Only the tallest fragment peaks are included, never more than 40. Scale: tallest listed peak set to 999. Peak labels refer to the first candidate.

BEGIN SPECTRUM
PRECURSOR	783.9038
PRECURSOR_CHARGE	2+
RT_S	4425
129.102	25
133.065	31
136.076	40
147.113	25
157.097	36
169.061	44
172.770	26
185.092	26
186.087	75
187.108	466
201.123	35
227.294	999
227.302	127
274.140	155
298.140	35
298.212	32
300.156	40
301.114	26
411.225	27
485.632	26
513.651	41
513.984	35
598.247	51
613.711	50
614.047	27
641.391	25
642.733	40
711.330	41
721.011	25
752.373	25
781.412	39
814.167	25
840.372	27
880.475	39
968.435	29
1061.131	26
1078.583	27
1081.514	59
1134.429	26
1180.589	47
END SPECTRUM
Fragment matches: 187.11 [y2], 274.14 [y3], 186.09 [b2], 1081.51 [b10], 598.25 [b6], 1180.59 [b11], 169.06 [b2-17], 711.33 [b7], 298.14 [int PAE], 968.44 [b9], 411.23 [int PAEL], 840.37 [b8], 301.11 [b3]
Peptide matches:
1) NADPAELEQIVLSPA 99%
Modifications: none
Theoretical neutral mass: 1565.7937 Da
Bonds covered: 10 of 14
Peptide ends: one end was not made by the enzyme
Residues the ladder does not order: N1-A2, P4-E6, P14-A15

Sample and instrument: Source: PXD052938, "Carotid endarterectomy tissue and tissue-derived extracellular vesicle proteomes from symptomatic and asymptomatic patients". The sample was prepared from Homo sapiens. Tissue was pulverised and extracted in RIPA buffer. EVs were isolated by collagenase digestion, size exclusion chromatography and density gradient ultracentrifugation. Digestion used the PreOmics iST kit (Lys-C/trypsin). Label-free LC-MS/MS was run on an Orbitrap Exploris 480. Proteolytic enzyme: trypsin. Mass spectrometer: Orbitrap Exploris 480. Fragmentation method: HCD.